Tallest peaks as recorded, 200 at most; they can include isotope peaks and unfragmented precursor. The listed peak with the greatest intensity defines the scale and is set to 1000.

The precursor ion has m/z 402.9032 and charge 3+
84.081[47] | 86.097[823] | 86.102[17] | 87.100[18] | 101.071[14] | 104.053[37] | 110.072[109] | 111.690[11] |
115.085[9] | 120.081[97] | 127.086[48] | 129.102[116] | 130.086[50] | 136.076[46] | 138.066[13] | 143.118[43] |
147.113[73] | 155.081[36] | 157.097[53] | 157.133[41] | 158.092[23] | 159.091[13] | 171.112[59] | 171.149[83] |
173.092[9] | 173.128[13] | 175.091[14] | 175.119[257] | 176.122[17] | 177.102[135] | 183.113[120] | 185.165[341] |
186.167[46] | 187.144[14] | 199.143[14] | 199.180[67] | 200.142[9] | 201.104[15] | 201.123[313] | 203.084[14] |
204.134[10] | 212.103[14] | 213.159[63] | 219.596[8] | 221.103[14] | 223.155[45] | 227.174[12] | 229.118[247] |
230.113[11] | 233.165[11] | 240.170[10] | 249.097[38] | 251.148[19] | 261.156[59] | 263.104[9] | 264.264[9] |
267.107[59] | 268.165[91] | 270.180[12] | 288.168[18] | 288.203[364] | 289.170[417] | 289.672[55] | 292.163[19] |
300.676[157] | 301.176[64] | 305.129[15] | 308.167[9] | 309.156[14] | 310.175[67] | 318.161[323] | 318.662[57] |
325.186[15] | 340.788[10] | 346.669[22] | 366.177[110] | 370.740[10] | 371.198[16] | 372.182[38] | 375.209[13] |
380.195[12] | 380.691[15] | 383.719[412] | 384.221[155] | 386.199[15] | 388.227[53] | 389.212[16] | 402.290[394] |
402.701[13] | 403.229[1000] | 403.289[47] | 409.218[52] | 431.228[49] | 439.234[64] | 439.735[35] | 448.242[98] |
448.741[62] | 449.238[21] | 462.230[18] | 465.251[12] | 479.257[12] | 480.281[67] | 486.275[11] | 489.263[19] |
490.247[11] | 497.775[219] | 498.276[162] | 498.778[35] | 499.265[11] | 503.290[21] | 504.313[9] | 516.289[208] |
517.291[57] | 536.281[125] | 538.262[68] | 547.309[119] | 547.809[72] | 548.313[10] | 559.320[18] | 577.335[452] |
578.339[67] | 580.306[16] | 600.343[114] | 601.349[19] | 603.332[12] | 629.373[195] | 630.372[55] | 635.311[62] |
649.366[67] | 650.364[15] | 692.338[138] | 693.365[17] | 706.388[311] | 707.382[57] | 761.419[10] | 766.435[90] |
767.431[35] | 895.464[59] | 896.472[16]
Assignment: LVVEHIQVNR - 99%
Elemental formula: C53H91N17O15; Calculated monoisotopic mass: 1205.6881 Da; Matched intensity: 35%; Cleavages seen: 8 of 9; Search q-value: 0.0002; Protein match: Large ribosomal subunit protein uL22 (PSYICH_LOCUS4508, A0A9P0G846); Taxon: Psylliodes chrysocephalus; Precursor neutral mass: 1205.688 Da; Order taken from the database: V8-N9
Fragment ions:
ion	m/z
immonium L/I	86.097
y6++	383.719
a2	185.165
y1	175.119
y8++	497.775
y4	516.289
y5	629.373
y4-H2O	498.276
y6++ isotope	384.221
y9++	547.309
internal VEH	366.177
immonium H	110.072
y7++	448.242
y6	766.435
y9++ isotope	547.809
y7-H2O++	439.234
b2	213.159
y7++ isotope	448.741
y4 isotope	517.291
y5 isotope	630.372
y3	388.227
a2 isotope	186.167
y7-H2O++ isotope	439.735
y1-NH3	158.092
y7++ 2nd isotope	449.238
y8-NH3++	489.263
immonium L/I isotope	87.100
y1 isotope	176.122
immonium Q	101.071
y6-NH3++	375.209
internal EHI	380.195
y4-NH3	499.265
y9++ 2nd isotope	548.313

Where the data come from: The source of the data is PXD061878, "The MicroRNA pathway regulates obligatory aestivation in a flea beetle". Material from Psylliodes chrysocephalus was analysed. Sample details: material: whole body, adult females (pool of 4). The enzyme used for digestion was trypsin. Run on Q Exactive, fragmented with HCD.